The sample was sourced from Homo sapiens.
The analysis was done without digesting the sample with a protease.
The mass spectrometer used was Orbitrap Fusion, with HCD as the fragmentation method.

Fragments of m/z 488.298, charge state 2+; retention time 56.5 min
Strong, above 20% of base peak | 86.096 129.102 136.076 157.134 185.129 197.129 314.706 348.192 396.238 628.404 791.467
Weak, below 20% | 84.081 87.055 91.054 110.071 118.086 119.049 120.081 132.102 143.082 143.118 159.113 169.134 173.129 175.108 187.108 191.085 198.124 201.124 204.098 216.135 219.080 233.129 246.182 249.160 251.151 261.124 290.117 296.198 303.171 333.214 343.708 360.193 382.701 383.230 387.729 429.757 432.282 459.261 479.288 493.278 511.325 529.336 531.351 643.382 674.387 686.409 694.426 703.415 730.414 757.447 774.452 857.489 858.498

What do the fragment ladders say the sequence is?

The uncharged mass of the precursor at m/z 488.298 (2+) is 974.581 Da.

Beginning at water plus a proton (19.018), read the y ions from the C-terminus:
y1 118.086: +99.068 = V
y2 246.182: +128.096 = K
y3 333.214: +87.032 = S
y4 432.282: +99.068 = V
y5 529.336: +97.054 = P
y6 628.404: +99.068 = V
Step from the last y ion to MH+: 347.18 = an unread stretch

The b ladder begins at 1.007 (a proton) and is read from the N-terminus:
b2 201.124: +200.117 = a gap that may be L/I + S, or T + V (this step gives no order)
b3 348.192: +147.068 = F
b? 643.382: +295.190 = an unread stretch
b? 730.414: +87.032 = S
Difference between MH+ less water and the last b ion: 227.16 = a gap that may be K + V (this step gives no order)

Result: [200.117 Da]FVPVSKV, incomplete where a mass is shown.

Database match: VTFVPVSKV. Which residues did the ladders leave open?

Gap 200.117 -> VT (200.116)
Peptide mass: 974.580 Da (calculated).

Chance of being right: 99%
Assigned peaks: [(628.404, "y6"), (348.192, "b3"), (314.706, "y6++"), (333.214, "y3"), (432.282, "y4"), (84.081, "immonium K-NH3"), (296.198, "int(VPV)"), (246.182, "y2"), (511.325, "y5-H2O"), (118.086, "y1"), (383.230, "int(VPVS)"), (429.757, "b8++"), (173.129, "a2"), (120.081, "immonium F"), (529.336, "y5"), (643.382, "b6"), (479.288, "p-H2O++"), (201.124, "b2"), (730.414, "b7")]